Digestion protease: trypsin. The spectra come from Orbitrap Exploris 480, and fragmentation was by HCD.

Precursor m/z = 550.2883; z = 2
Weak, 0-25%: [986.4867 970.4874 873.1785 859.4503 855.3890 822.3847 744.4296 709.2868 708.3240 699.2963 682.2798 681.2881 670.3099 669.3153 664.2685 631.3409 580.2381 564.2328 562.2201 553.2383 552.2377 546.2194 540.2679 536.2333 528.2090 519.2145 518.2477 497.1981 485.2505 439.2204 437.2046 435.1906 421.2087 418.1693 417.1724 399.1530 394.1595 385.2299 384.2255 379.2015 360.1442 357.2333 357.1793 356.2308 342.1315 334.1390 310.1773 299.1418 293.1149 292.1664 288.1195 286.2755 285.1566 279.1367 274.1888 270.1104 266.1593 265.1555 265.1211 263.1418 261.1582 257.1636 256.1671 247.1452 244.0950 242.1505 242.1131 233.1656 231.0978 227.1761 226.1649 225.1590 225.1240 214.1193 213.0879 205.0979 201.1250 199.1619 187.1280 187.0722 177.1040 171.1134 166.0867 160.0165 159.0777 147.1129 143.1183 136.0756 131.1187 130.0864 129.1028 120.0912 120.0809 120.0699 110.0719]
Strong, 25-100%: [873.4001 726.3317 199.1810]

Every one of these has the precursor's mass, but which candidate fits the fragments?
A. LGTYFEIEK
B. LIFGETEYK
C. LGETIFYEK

Final answer: B, LIFGETEYK.

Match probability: 99%
Explained peaks:
120.0809  F immonium
129.1028  y1-H2O+
130.0864  y1-NH3+
136.0756  Y immonium
147.1129  y1+
159.0777  GE-CO internal
177.1040  FG-CO internal
187.0722  GE internal
199.1810  a2+
205.0979  FG internal
213.0879  ET-H2O internal
227.1761  b2+
231.0978  ET internal
233.1656  IF-CO internal
261.1582  IF internal
265.1211  EY-CO internal
270.1104  GET-H2O internal
288.1195  GET internal
292.1664  y2-H2O+
293.1149  EY internal
310.1773  y2+
334.1390  FGE internal
342.1315  ETE-H2O internal
356.2308  b3-H2O+
360.1442  ETE internal
394.1595  TEY internal
421.2087  y3-H2O+
435.1906  FGET internal
437.2046  y7++
439.2204  y3+
540.2679  y4+
669.3153  y5+
708.3240  y6-H2O+
726.3317  y6+
855.3890  y7-H2O+
873.4001  y7+
986.4867  y8+